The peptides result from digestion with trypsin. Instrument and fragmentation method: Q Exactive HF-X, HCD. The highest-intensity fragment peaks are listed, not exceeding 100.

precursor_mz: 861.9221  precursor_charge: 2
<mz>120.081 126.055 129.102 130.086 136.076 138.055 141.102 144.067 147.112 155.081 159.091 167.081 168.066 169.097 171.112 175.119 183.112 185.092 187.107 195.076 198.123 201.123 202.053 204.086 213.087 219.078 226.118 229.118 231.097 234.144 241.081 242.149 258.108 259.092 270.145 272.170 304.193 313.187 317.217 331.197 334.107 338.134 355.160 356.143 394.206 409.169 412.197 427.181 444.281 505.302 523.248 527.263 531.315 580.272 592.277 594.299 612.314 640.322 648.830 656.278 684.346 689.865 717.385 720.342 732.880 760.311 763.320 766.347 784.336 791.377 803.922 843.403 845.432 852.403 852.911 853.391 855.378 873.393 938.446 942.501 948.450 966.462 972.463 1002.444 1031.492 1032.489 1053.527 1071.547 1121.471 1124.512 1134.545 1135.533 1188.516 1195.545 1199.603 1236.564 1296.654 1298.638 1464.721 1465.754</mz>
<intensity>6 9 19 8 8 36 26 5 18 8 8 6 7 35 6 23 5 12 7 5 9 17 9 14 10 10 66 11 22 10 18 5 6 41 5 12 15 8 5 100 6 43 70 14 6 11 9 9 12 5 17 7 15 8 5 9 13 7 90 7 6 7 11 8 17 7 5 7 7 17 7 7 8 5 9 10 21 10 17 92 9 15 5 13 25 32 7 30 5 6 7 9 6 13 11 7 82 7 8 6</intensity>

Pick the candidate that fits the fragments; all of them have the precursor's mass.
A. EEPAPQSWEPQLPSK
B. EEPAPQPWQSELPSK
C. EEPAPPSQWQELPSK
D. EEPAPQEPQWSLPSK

Option D. b and y ions matched to peaks: 14 for A, 14 for B, 13 for C and 16 for D.

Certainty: 99%
Assignments:
| m/z | ion |
|---|---|
| 147.11 | y1+ |
| 234.14 | y2+ |
| 331.20 | y3+ |
| 444.28 | y4+ |
| 531.32 | y5+ |
| 717.39 | y6+ |
| 942.50 | y8+ |
| 1071.55 | y9+ |
| 1199.60 | y10+ |
| 1296.65 | y11+ |
| 648.83 | y11++ |
| 684.35 | y12++ |
| 732.88 | y13++ |
| 259.09 | b2+ |
| 356.14 | b3+ |
| 427.18 | b4+ |
| 129.10 | y1-H2O+ |
| 130.09 | y1-NH3+ |
| 313.19 | y3-H2O+ |
| 1053.53 | y9-H2O+ |
| 640.32 | y11-NH3++ |
| 241.08 | b2-H2O+ |
| 338.13 | b3-H2O+ |
| 409.17 | b4-H2O+ |
| 763.32 | b7-H2O+ |
| 231.10 | a2+ |
| 852.91 | precursor-H2O++ |
| 141.10 | int(PA-CO) |
| 167.08 | int(PS-H2O) |
| 169.10 | int(PA) |
| 183.11 | int(SL-H2O) |
| 185.09 | int(PS) |
| 198.12 | int(PQ-CO) |
| 201.12 | int(SL) |
| 226.12 | int(PQ) |
| 258.11 | int(QE) |
| 355.16 | int(PQE) |
| 394.21 | int(PAPQ) |
| 412.20 | int(PQW) |
| 523.25 | int(PAPQE) |
| 580.27 | int(PQEPQ) |
| 612.31 | int(PQWSL) |
| 766.35 | int(PQEPQW) |
| 159.09 | imm W |
Looks chimeric with: AM(+15.99)DSDWFAQNYM(+15.99)GR (2+, m/z 862.35): y1+ 175.12, b2+ 219.08, b3+ 334.11, y5+ 656.28, y6+ 784.34, y7+ 855.38, y8+ 1002.44, y9+ 1188.52